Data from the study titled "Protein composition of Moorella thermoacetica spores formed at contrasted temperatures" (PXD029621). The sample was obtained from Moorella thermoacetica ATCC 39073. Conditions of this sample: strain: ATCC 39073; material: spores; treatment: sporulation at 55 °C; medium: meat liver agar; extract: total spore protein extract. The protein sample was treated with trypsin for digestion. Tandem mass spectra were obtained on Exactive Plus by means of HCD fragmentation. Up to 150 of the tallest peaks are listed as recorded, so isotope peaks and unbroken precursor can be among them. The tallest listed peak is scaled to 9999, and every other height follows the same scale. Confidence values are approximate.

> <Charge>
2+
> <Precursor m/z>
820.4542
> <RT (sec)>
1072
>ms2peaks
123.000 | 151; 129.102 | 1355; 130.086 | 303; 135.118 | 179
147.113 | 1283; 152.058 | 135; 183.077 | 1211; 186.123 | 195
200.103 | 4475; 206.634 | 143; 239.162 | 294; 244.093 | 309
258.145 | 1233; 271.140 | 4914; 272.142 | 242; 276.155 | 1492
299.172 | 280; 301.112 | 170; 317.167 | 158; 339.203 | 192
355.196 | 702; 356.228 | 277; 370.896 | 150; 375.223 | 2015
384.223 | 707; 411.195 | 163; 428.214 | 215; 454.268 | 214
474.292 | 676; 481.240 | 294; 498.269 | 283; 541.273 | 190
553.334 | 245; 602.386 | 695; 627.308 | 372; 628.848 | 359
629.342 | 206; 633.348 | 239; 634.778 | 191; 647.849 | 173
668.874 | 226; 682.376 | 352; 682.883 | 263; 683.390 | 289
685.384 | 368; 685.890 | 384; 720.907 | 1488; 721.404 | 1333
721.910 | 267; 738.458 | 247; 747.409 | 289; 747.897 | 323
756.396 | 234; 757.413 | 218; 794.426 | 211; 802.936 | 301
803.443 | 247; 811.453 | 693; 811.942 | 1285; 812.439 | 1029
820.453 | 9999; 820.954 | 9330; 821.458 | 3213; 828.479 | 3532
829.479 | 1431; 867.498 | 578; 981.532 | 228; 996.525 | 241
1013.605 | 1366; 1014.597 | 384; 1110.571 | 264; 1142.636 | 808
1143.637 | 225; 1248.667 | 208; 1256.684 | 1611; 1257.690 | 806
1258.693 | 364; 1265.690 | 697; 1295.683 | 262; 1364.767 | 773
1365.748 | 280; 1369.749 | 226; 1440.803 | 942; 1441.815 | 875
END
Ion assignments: 147.113 (y1 +K), 276.155 (y2 +E), 375.223 (y3 +V), 474.292 (y4 +V), 602.386 (y5 +K), 828.479 (y7 +PE), 1013.605 (y9 +GK), 1142.636 (y10 +E), 1256.684 (y11 +N), 628.848 (y11^2+), 1369.749 (y12 +L), 685.384 (y12^2+), 1440.803 (y13 +A), 720.907 (y13^2+), 200.103 (b2 +AQ), 271.140 (b3 +A), 384.223 (b4 +L), 498.269 (b5 +N), 627.308 (b6 +E), 1265.690 (b12), 633.348 (b12^2+), 1364.767 (b13 +V), 747.409 (b14^2+ +E), 129.102 (y1-H2O), 130.086 (y1-NH3), 258.145 (y2-H2O), 183.077 (b2-NH3), 481.240 (b5-NH3), 794.426 (b8-H2O), 1248.667 (b12-NH3), 356.228 (a4), 811.453 (parent-H2O^2+), 811.942 (parent-NH3^2+), 820.453 (parent^2+), 186.123 (GK internal), 244.093 (NE internal), 299.172 (ALN internal), 301.112 (NEG internal), 355.196 (KPE internal), 428.214 (ALNE internal), 454.268 (PEKV internal), 553.334 (PEKVV internal), 682.376 (PEKVVE internal), 272.142 (b3 M+1), 685.890 (y12^2+ M+1), 721.404 (y13^2+ M+1), 721.910 (y13^2+ M+2), 812.439 (parent-NH3^2+ M+1), 820.954 (parent^2+ M+1), 821.458 (parent^2+ M+2), 829.479 (y7 M+1), 1143.637 (y10 M+1), 1257.690 (y11 M+1), 1258.693 (y11 M+2), 1441.815 (y13 M+1)
Interpretation: AQALNEGKPEKVVEK
Assignment confidence: very strong, 99%
PTMs: none
Formula: C71H122N20O24
Precursor mass error: -0.1 ppm
Share of listed intensity explained: 91%
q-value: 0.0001
Species: Moorella thermoacetica